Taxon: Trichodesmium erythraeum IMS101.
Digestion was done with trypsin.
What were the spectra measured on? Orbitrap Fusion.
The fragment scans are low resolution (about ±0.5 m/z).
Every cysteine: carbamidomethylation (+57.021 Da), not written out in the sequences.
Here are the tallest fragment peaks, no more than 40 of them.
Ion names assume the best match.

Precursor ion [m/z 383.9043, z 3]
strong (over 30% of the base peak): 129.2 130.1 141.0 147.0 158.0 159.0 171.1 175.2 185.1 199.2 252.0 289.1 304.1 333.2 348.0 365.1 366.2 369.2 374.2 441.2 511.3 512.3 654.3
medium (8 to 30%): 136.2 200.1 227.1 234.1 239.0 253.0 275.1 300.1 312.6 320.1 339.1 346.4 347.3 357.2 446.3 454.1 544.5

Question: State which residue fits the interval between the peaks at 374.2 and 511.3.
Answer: Measured gap 137.1 versus residue mass 137.1: a match to histidine (H).

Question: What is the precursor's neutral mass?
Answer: 1148.691 Da, from (m/z − 1.00728) × 3.

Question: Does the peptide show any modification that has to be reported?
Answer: No, none to report.

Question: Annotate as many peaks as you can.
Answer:
- 147.0: y1
- 374.2: y3
- 511.3: y4
- 312.6: y5(2+)
- 369.2: y6(2+)
- 346.4: y9(3+)
- 227.1: b2
- 320.1: b6(2+)
- 357.2: y3-NH3
- 199.2: a2
- 512.3: y4+i

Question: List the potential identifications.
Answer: LIGEIIHNLK [confident]

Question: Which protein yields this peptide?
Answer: Deoxyribodipyrimidine photolyase-related protein (Tery_3925, Q10XR7), residues 105 to 114.

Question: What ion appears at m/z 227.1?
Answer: Assignment for m/z 227.1: b2, i.e. the first 2 residues (LI), charge 1+.